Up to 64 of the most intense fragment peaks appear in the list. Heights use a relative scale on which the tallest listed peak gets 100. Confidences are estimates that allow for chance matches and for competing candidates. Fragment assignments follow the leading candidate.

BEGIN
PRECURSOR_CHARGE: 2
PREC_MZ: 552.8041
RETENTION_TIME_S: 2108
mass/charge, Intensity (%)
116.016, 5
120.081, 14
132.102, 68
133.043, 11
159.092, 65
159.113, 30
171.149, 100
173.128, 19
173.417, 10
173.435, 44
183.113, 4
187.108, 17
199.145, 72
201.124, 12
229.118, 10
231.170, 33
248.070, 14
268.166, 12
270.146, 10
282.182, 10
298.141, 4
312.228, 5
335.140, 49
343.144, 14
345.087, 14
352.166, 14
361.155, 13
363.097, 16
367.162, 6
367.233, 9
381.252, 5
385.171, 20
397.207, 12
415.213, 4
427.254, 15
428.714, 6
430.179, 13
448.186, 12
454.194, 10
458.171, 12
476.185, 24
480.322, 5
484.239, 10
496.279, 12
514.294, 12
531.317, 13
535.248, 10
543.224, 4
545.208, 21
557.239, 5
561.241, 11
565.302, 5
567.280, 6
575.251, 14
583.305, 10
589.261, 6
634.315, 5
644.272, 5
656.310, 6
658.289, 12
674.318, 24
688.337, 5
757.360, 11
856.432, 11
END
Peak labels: 132.102 is y1, 133.043 is C(cam) immonium, 171.149 is a2, 199.145 is b2, 231.170 is y2, 312.228 is b3, 343.144 is internal SC[Carbamidomethyl]L-H2O, 345.087 is internal DSC[Carbamidomethyl]-H2O, 361.155 is internal SC[Carbamidomethyl]L, 363.097 is internal DSC[Carbamidomethyl], 427.254 is b4, 448.186 is internal SC[Carbamidomethyl]LS, 496.279 is b5-H2O, 514.294 is b5, 656.310 is b6-H2O, 674.318 is b6, 856.432 is b8-H2O
Match: VVIDSC[Carbamidomethyl]LSVL, probability 0.99
PTMs: carbamidomethylation on C6 | Calculated mass: 1103.5896 Da | Mass error: +3.6 ppm | Backbone bonds with an ion: 7 of 9 | Specificity: one end was not made by the enzyme | Order not shown by the fragments: L7-S8

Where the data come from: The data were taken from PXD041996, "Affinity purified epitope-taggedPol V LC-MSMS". Biological source: Arabidopsis thaliana. Anti-FLAG affinity purification of Pol V from T87 cells, anion exchange, filter-aided urea/IAA processing, trypsin digestion; C18 nanoLC 60 min gradient, Q Exactive data-dependent top 10 HCD. Conditions of this sample: strain: T87 cell line; material: cultured cells; genotype: stably expressing 3xFLAG-10xHis-NRPE1 and GFP; extract: anti-FLAG affinity purified Pol V complex; medium: JPL3 medium. The sample was digested using trypsin. The instrument in this experiment was Q Exactive; ions were fragmented by HCD.